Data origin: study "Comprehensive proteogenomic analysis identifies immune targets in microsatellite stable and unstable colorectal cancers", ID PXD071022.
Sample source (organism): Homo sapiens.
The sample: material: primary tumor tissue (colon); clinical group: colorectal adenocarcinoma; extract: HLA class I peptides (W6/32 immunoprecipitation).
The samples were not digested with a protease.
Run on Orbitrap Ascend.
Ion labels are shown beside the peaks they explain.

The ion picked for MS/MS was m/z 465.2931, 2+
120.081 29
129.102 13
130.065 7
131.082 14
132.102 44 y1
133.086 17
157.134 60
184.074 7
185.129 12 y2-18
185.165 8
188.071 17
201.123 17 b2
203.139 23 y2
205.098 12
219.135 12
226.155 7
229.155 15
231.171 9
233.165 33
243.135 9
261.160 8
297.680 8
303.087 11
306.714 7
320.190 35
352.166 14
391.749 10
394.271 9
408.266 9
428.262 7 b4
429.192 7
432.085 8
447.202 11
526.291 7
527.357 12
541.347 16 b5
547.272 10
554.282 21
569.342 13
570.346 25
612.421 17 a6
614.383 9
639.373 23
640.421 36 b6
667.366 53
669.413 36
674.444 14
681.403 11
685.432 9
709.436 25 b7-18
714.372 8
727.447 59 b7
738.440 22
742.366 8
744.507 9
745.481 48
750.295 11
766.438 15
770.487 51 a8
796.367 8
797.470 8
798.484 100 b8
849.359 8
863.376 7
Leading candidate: SLRAIVSAL (confidence 99%)
Molecular formula: C41H76N12O12
Calculated mass: 928.5706 Da
Matched intensity: 34%
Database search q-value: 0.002
From protein: Ral guanine nucleotide dissociation stimulator-like 1 (RGL1, Q9NZL6)
Position in protein: 327-335
Species: Homo sapiens
Measured neutral mass: 928.572 Da
Order not shown by the fragments: S1-L2, R3-A4